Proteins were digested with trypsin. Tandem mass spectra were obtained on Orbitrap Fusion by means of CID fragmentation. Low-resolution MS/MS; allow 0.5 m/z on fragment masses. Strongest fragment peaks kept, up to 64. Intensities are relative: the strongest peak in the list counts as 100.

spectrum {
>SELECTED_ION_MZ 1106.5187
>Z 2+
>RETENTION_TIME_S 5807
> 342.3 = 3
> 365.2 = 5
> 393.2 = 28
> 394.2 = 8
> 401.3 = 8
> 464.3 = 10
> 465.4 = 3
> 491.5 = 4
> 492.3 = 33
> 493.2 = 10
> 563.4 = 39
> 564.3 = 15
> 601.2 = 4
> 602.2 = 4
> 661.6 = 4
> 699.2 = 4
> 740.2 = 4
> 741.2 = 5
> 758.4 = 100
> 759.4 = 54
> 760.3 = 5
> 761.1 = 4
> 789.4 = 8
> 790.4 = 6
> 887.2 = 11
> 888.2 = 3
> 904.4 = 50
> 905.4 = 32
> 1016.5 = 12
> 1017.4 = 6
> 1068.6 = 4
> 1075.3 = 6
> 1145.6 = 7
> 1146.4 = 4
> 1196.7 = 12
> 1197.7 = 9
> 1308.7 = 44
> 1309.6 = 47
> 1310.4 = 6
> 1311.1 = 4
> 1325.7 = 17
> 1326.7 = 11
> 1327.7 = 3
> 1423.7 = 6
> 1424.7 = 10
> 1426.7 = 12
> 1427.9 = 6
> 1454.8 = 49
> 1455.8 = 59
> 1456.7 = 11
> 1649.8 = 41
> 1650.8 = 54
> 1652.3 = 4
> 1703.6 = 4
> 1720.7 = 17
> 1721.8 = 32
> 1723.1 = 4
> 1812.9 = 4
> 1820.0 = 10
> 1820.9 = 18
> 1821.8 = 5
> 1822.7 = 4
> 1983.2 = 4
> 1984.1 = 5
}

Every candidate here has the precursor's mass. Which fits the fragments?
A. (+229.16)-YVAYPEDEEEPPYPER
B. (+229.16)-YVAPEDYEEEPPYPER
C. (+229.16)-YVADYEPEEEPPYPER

Answer: B

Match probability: 99%
Peak labels:
401.3 → y3 +PER
661.6 → y5 +PY
758.4 → y6 +P
887.2 → y7 +E
1016.5 → y8 +E
1145.6 → y9 +E
1308.7 → y10 +Y
1423.7 → y11 +D
1649.8 → y13 +PE
1720.7 → y14 +A
1820.0 → y15 +V
393.2 → b1 +(+229.16)-Y
492.3 → b2 +V
563.4 → b3 +A
789.4 → b5 +PE
904.4 → b6 +D
1196.7 → b8 +YE
1325.7 → b9 +E
1454.8 → b10 +E
741.2 → y6-NH3
1703.6 → y14-NH3
365.2 → a1
464.3 → a2
1426.7 → a10
394.2 → b1 M+1
493.2 → b2 M+1
759.4 → y6 M+1
888.2 → y7 M+1
905.4 → b6 M+1
1017.4 → y8 M+1
1146.4 → y9 M+1
1197.7 → b8 M+1
1326.7 → b9 M+1